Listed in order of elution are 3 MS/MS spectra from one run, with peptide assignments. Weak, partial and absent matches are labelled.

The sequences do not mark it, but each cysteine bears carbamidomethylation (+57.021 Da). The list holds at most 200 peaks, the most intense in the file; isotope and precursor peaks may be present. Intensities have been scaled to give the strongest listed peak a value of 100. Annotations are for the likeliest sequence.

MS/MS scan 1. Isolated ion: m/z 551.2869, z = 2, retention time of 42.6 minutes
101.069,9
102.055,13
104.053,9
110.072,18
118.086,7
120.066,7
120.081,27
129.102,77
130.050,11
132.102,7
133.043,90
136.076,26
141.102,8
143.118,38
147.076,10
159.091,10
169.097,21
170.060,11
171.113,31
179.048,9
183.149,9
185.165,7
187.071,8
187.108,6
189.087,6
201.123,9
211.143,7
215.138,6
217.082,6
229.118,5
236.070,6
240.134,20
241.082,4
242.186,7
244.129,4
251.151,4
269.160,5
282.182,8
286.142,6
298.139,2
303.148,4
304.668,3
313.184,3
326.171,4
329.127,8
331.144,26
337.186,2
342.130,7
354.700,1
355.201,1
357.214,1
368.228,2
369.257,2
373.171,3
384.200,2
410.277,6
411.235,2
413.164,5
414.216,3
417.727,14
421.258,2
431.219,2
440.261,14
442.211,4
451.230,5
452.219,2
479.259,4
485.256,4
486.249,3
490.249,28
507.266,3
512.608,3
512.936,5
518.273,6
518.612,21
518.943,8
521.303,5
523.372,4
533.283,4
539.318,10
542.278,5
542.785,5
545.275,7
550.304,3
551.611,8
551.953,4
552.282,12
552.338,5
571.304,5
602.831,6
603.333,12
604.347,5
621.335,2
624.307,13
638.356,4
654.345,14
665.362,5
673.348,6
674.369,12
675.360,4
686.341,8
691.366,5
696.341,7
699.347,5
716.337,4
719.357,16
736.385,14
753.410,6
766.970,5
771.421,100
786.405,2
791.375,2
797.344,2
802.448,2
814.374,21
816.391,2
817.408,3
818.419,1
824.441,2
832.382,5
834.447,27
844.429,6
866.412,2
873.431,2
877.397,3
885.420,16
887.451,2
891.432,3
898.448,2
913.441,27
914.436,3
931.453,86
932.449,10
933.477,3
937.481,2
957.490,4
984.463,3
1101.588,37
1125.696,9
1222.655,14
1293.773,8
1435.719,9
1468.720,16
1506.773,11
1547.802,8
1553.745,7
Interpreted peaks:
m/z 102.055: imm E
m/z 118.086: y_1
m/z 133.043: imm C(cam)
m/z 143.118: a_2
m/z 171.113: b_2
m/z 282.182: internal-PAI
m/z 303.148: a_3
m/z 329.127: internal-CPA
m/z 331.144: b_3
m/z 373.171: internal-KED
m/z 410.277: internal-PAIK
m/z 442.211: internal-ICPA
m/z 490.249: y_4
m/z 539.318: internal-PAIKE
m/z 542.278: prec-18(2+)
m/z 542.785: prec-18(2+) isotope
m/z 603.333: y_5
m/z 654.345: internal-PAIKED
m/z 674.369: y_6
m/z 753.410: y_7-18
m/z 771.421: y_7
m/z 913.441: y_8-18
m/z 931.453: y_8
m/z 932.449: y_8 isotope
Match: GICPAIKEDV
Estimated confidence: 0.95

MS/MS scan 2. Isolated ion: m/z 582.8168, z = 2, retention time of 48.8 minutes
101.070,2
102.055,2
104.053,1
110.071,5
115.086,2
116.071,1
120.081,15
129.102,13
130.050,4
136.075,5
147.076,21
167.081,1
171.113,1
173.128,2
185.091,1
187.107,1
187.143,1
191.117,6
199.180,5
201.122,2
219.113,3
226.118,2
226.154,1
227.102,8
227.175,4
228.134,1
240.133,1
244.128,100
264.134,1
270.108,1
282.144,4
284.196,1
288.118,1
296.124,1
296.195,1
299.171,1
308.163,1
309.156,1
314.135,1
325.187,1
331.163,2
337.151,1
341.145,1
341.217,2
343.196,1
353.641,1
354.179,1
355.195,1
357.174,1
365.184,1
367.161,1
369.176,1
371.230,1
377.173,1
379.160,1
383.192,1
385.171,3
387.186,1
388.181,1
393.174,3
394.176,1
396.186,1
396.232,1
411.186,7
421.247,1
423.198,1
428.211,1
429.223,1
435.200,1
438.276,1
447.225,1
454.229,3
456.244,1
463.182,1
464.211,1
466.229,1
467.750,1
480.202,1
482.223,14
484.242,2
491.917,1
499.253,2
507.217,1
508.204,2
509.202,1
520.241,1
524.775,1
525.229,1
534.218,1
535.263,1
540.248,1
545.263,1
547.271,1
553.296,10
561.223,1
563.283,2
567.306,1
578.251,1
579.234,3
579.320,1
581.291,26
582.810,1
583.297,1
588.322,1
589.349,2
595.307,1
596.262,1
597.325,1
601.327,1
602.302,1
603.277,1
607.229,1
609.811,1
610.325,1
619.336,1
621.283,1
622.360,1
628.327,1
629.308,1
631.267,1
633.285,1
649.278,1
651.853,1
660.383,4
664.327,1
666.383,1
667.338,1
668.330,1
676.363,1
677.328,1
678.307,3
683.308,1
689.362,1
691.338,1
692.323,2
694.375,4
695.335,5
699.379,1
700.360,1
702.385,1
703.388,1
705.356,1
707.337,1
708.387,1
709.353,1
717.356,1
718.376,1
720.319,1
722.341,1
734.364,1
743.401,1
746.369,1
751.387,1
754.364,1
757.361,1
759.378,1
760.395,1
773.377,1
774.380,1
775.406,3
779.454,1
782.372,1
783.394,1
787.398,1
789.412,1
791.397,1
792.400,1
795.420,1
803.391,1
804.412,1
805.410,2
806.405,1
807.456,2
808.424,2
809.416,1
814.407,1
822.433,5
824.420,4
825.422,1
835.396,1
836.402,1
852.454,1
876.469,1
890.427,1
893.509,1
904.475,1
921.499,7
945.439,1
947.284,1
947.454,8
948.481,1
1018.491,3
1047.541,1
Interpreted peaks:
m/z 101.070: imm Q
m/z 102.055: imm E
m/z 130.050: y_1-17
m/z 147.076: y_1
m/z 167.081: internal-PS-18
m/z 171.113: internal-AV
m/z 185.091: internal-PS
m/z 199.180: a_2
m/z 226.118: y_2-18
m/z 227.102: y_2-17
m/z 227.175: b_2
m/z 228.134: internal-LN
m/z 244.128: y_2
m/z 264.134: internal-PPS-18
m/z 270.108: internal-SEA-18
m/z 282.144: internal-PPS
m/z 288.118: internal-SEA
m/z 296.124: internal-PSE-18
m/z 309.156: internal-NPP
m/z 314.135: internal-PSE
m/z 325.187: y_3-18
m/z 341.217: b_3
m/z 343.196: y_3
m/z 385.171: internal-PSEA
m/z 387.186: internal-SEAV
m/z 396.186: internal-NPPS
m/z 411.186: internal-PPSE
m/z 421.247: b_4-17
m/z 482.223: internal-PPSEA
m/z 484.242: internal-PSEAV
m/z 581.291: internal-PPSEAV
m/z 582.810: prec(2+)
m/z 622.360: b_6
m/z 709.353: y_7-18
m/z 734.364: b_7-17
m/z 805.410: b_8-17
m/z 822.433: b_8
m/z 824.420: y_8
m/z 825.422: y_8 isotope
m/z 893.509: a_9
m/z 904.475: b_9-17
m/z 921.499: b_9
Match: ILNPPSEAVPQ
Estimated confidence: 0.95

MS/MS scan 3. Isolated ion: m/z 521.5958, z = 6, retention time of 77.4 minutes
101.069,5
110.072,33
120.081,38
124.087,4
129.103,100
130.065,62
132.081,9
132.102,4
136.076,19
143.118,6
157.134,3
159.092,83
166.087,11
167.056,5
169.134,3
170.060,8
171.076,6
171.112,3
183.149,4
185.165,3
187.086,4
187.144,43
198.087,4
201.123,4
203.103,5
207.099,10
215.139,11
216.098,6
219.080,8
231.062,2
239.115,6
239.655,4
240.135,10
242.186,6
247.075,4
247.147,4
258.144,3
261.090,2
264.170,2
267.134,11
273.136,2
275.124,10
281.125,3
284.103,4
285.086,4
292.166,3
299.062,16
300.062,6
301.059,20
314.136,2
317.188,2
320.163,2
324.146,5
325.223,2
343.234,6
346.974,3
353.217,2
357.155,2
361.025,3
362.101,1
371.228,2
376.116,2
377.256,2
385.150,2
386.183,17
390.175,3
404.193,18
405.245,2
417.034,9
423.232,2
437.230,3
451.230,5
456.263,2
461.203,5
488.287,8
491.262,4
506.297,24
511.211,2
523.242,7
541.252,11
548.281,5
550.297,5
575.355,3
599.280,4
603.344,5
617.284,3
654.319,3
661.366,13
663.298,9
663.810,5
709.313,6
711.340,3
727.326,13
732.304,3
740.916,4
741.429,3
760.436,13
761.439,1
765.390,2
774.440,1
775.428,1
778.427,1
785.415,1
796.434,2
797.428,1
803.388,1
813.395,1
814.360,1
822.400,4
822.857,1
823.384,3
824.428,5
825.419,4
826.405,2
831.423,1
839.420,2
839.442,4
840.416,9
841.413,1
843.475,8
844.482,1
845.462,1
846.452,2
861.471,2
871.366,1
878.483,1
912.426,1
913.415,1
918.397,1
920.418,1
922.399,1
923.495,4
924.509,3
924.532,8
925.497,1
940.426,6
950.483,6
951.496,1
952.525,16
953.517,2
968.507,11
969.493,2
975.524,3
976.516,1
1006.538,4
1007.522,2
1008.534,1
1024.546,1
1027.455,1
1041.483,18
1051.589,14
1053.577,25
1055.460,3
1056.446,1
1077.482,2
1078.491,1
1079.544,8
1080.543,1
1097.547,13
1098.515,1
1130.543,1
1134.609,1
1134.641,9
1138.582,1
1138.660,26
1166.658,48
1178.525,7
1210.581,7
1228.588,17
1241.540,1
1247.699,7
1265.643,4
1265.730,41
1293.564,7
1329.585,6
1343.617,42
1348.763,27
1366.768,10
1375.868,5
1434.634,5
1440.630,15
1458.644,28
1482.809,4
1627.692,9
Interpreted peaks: none
Match: unidentified

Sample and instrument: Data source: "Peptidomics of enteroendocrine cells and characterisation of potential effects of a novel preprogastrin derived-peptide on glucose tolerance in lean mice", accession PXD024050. The origin of the sample is Mus musculus. The peptides were analyzed without enzymatic digestion. Acquisition instrument: Q Exactive.